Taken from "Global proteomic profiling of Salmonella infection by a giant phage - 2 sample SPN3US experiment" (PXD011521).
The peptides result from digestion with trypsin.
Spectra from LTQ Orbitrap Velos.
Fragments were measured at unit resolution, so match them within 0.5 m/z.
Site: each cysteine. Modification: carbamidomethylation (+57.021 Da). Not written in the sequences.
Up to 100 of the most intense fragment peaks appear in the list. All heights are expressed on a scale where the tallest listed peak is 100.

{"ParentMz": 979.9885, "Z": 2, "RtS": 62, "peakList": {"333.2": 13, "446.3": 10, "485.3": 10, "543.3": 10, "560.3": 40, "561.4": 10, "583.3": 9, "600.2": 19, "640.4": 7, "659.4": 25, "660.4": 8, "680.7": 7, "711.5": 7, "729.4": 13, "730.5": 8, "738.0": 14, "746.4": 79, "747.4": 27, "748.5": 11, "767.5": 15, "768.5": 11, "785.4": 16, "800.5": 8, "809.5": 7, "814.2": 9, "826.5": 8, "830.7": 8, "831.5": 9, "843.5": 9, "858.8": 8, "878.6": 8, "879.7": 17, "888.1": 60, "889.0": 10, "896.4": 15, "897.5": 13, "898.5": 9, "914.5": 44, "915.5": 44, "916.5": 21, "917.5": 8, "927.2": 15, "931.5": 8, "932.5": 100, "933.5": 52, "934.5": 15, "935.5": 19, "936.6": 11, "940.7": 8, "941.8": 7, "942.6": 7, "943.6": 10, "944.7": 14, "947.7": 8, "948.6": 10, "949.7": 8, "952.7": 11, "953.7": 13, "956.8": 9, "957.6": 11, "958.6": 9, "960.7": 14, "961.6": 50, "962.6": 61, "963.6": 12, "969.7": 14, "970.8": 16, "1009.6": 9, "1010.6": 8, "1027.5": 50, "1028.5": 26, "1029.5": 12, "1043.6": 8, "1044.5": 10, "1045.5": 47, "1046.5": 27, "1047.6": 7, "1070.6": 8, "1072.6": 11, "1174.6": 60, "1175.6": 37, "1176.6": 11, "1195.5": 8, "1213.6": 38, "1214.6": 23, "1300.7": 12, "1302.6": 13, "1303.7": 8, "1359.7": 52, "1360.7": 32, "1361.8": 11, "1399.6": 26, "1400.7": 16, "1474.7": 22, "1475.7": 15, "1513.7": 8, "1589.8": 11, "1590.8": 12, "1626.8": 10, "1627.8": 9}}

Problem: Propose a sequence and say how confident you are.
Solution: ALNADDGKEIWSVNLGEK (very high)

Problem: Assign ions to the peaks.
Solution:
- y3, 333.2
- y4, 446.3
- b5, 485.3
- y5-NH3, 543.3
- y5, 560.3
- y5 13C, 561.4
- b6-NH3, 583.3
- b6, 600.2
- b7-NH3, 640.4
- y6, 659.4
- y6 13C, 660.4
- y12++, 680.7
- y7-NH3, 729.4
- y13++, 738.0
- y7, 746.4
- y7 13C, 747.4
- b8, 785.4
- y16++, 888.1
- b9-H2O, 896.4
- b9, 914.5
- y8, 932.5
- y8 13C, 933.5
- y17++, 944.7
- b10-H2O, 1009.6
- b10, 1027.5
- y9, 1045.5
- y9 13C, 1046.5
- y10, 1174.6
- y10 13C, 1175.6
- b11-H2O, 1195.5
- b11, 1213.6
- b11 13C, 1214.6
- b12, 1300.7
- y11, 1302.6
- y11 13C, 1303.7
- y12, 1359.7
- y12 13C, 1360.7
- b13, 1399.6
- b13 13C, 1400.7
- y13, 1474.7
- y13 13C, 1475.7
- b14, 1513.7
- y14, 1589.8
- y14 13C, 1590.8
- b15, 1626.8
- b15 13C, 1627.8

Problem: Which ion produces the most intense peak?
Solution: The ion y8 accounts for m/z 932.5: the last 8 residues (WSVNLGEK), charge 1+.

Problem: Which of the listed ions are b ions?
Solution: b5, b6, b8, b9, b10, b11, b12, b13, b14 and b15.

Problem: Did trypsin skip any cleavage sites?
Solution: Yes: after K8 (1 in all).